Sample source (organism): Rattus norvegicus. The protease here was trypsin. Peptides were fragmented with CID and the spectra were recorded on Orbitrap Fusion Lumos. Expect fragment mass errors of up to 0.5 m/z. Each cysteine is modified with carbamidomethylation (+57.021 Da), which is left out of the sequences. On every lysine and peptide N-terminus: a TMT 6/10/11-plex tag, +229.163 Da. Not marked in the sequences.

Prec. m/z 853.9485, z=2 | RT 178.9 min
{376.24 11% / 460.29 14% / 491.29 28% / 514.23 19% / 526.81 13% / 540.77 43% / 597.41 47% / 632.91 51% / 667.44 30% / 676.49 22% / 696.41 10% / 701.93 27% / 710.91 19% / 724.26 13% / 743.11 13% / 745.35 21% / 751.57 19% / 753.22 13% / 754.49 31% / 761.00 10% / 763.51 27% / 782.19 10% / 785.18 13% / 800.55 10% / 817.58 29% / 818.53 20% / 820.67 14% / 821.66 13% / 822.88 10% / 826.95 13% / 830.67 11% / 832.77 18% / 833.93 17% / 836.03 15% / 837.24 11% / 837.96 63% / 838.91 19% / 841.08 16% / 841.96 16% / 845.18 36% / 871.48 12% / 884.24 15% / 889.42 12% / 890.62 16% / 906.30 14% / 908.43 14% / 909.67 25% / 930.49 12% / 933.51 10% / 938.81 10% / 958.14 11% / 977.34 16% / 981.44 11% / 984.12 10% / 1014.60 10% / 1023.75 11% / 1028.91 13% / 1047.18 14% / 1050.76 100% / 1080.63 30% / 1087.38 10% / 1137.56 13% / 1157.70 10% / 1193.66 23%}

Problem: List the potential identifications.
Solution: FHPLAADVLASSSY (confidence 99%)

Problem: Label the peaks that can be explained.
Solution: 514.23 = y(5) or b(2), 540.77 = b(8)++, 597.41 = b(9)++, 632.91 = b(10)++, 696.41 = a(4), 845.18 = parent-H2O++, 1080.63 = b(8), 1193.66 = y(12) or b(9)

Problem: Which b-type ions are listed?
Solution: b8, b9 and b10.

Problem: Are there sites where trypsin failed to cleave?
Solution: None were missed.

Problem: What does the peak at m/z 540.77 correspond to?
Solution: The peak at m/z 540.77 is the ion b(8)++, which here means the first 8 residues (FHPLAADV), charge 2+.

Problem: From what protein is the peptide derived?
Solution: Coronin-7 (Coro7, O35828), residues 599 to 612 (not unique: other genes encoding it, 1).